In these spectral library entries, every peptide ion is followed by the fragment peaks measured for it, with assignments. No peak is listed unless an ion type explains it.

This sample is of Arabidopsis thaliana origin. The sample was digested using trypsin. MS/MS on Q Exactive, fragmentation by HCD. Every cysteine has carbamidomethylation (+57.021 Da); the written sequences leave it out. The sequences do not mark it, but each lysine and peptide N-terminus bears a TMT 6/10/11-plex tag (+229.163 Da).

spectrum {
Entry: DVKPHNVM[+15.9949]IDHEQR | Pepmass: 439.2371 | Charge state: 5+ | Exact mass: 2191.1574
peak_mz Int. Annotation
110.071 825 imm(H)
158.092 41 y1-NH3
175.118 185 y1
207.123 55 int. PH-CO
230.169 335 tag ion
235.119 44 int. PH
252.108 37 int. HN
285.139 113 y4(2+)
286.149 31 y2-NH3
303.176 177 y2
342.656 48 y5(2+)
345.196 166 b1
345.882 116 b5(3+)
383.895 260 b6(3+)
401.263 999 b3(2+)
416.916 71 b7(3+)
432.218 183 y3
444.264 50 b2
449.790 182 b4(2+)
518.320 213 b5(2+)
569.276 153 y4
575.339 87 b6(2+)
684.303 114 y5
797.392 49 y6
880.421 61 y7-CH4SO
}
Conf.: 0.99

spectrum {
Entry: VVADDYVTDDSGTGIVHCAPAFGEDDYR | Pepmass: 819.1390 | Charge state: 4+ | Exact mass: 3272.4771
peak_mz Int. Annotation
110.073 117 imm(H)
120.083 49 imm(F)
136.078 668 imm(Y)
169.100 31 int. AP
175.122 86 y1
201.126 31 int. VT
203.071 28 int. DS
217.086 56 int. TD
230.173 91 tag ion
231.064 36 int. DD
237.138 47 int. VH
298.103 43 int. HC
329.244 87 b1
332.115 38 int. TDD
338.188 429 y2
369.137 28 int. HCA
397.172 25 int. VHC
428.315 77 b2
453.217 96 y3
499.354 61 b3
568.242 38 y4
614.381 117 b4
719.311 52 y12(2+)
729.411 999 b5
754.319 63 y6
864.472 87 a6
892.475 560 b6
901.395 75 y7
902.383 27 y7 iso1
972.424 39 y8
991.542 144 b7
1069.481 260 y9
1140.520 141 y10
1300.552 134 y11
1301.537 114 y11 iso1
1437.610 140 y12
1536.690 65 y13
}
Conf.: 0.99

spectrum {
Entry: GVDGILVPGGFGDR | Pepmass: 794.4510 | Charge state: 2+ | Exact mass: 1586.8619
peak_mz Int. Annotation
112.089 111 imm(R-NH3)
120.083 203 imm(F)
155.084 75 int. PG
158.096 108 y1-NH3
175.122 839 y1
212.107 132 int. PGG
230.174 891 tag ion
287.196 329 b1
330.146 62 y3-NH3
358.270 224 a2
359.181 64 int. PGGF
386.267 192 b2
501.295 784 b3
531.233 106 int. PGGFGD
558.318 379 b4
643.408 316 a5
671.405 724 b5
688.316 283 y7-NH3
705.340 712 y7
756.494 132 a6
784.489 864 b6
785.942 84 precursor-NH3(2+)
804.418 172 y8
855.575 93 a7
883.560 576 b7
917.496 296 y9
1030.595 81 y10
1087.608 999 y11
1202.642 193 y12
1203.664 104 y12 iso1
1301.719 97 y13
1413.766 125 b13
}
Conf.: 0.99